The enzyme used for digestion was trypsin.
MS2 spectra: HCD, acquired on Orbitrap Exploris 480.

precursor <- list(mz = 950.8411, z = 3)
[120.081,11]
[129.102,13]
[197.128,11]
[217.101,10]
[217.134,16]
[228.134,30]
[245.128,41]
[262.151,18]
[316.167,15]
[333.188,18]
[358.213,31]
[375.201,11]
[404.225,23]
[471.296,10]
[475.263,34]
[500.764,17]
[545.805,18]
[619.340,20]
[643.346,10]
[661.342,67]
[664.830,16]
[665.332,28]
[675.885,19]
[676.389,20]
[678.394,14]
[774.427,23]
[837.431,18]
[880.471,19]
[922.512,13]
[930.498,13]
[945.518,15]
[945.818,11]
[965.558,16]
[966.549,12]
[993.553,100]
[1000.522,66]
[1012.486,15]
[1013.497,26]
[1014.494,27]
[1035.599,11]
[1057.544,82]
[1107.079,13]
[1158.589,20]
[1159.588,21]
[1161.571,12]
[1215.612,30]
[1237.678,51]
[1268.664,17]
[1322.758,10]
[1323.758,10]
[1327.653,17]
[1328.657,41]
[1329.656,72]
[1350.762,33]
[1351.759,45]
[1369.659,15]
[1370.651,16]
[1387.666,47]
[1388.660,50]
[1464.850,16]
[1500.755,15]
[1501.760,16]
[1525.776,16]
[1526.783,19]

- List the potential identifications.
  - LCVPDRPVIPFIIGDGTGPEIWAAASR (very strong, 99%)

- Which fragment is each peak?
  262.151  y2
333.188  y3
404.225  y4
475.263  y5
661.342  y6
774.427  y7
1000.522  y9
500.764  y9^2
1057.544  y10
1158.589  y11
1215.612  y12
1387.666  y14
1500.755  y15
217.101  b2
316.167  b3
880.471  b8
993.553  b9
545.805  b10^2
1237.678  b11
619.340  b11^2
1350.762  b12
675.885  b12^2
1369.659  y14-H2O
965.558  a9
197.128  internal VP
217.134  internal PF-CO
245.128  internal PF
358.213  internal IPF
471.296  internal IPFI
643.346  internal PFIIGD
678.394  internal PDRPVI
120.081  Imm-F
676.389  b12^2 13C
1159.588  y11 13C
1351.759  b12 13C
1370.651  y14-H2O 13C
1388.660  y14 13C
1501.760  y15 13C

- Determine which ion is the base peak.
  m/z 993.553 = b9; the first 9 residues (LCVPDRPVI), charge 1+.

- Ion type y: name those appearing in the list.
  y2, y3, y4, y5, y6, y7, y9, y10, y11, y12, y14 and y15.

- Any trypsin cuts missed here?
  Zero missed sites.

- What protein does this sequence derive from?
  Isocitrate dehydrogenase [NADP] (Amuc_1880, B2UN83), residues 22 to 48.